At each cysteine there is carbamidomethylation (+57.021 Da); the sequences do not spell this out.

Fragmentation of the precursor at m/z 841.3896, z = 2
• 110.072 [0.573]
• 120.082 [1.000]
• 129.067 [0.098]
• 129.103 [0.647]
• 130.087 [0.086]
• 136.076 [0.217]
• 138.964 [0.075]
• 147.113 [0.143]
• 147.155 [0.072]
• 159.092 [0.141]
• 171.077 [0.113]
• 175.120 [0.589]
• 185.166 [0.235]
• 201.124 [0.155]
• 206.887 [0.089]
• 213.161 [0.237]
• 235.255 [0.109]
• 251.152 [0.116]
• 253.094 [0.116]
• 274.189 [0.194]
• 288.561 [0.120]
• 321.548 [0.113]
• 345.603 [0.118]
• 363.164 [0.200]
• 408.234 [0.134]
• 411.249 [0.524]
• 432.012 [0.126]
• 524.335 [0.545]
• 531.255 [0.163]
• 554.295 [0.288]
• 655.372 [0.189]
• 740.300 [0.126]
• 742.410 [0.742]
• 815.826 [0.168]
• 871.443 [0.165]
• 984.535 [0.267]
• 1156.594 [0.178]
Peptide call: GTN(+0.98)HDGDIESMLHVR
Conf.: 0.95
Modifications: deamidation on N3
Elemental formula: C68H108N22O26S
Monoisotopic mass: 1680.7526 Da
Intensity explained: 46%
Backbone bonds with an ion: 9 of 14
Taxon: Homo sapiens
Residues whose order the peaks leave open: G1-D5, G6-D7
Marked peaks: 110.072 (H immonium) | 175.120 (y(1)) | 251.152 (internal-LH) | 253.094 (internal-N(+0.98)H) | 274.189 (y(2)) | 411.249 (y(3)) | 524.335 (y(4)) | 655.372 (y(5)) | 742.410 (y(6)) | 871.443 (y(7)) | 984.535 (y(8)) | 1156.594 (y(10))

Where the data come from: This one is from Homo sapiens. Frag. method: HCD.